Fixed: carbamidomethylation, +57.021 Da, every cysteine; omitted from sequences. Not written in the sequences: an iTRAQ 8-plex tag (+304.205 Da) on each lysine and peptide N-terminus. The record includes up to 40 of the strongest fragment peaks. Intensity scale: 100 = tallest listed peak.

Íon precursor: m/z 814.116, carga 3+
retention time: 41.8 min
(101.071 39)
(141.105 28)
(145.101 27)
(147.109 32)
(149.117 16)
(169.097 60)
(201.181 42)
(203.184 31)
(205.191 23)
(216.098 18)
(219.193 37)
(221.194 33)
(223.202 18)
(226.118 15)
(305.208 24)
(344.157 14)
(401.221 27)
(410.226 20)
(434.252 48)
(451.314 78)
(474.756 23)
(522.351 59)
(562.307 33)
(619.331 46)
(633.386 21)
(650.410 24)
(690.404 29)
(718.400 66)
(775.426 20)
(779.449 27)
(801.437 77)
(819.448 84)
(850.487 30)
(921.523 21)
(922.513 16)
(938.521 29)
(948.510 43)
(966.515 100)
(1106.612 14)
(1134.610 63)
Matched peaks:
- 451.31: y1 +K
- 522.35: y2 +A
- 650.41: y3 +Q
- 779.45: y4 +E
- 850.49: y5 +A
- 921.52: y6 +A
- 434.25: b1 +E
- 562.31: b2 +Q
- 619.33: b3 +G
- 718.40: b4 +V
- 819.45: b5 +T
- 966.52: b6 +F
- 1134.61: b8 +PA
- 633.39: y3-NH3
- 801.44: b5-H2O
- 948.51: b6-H2O
- 690.40: a4
- 938.52: a6
- 1106.61: a8
- 169.10: int(PA)
- 216.10: int(SQ)
- 101.07: Imm-Q
Sequences that fit: {"EQGVTFPAIGSQAAEQAK": "99%"}
Theoretical neutral mass: 2439.3219 Da | Explained intensity: 69% | Bonds covered: 13 of 17

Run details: This one is from Capra hircus. Conditions of this sample: strain: Anhui white goat; material: ovary; itraq mix: prepubertal and pubertal ovaries. Digest: trypsin. Instrument of acquisition: Q Exactive HF.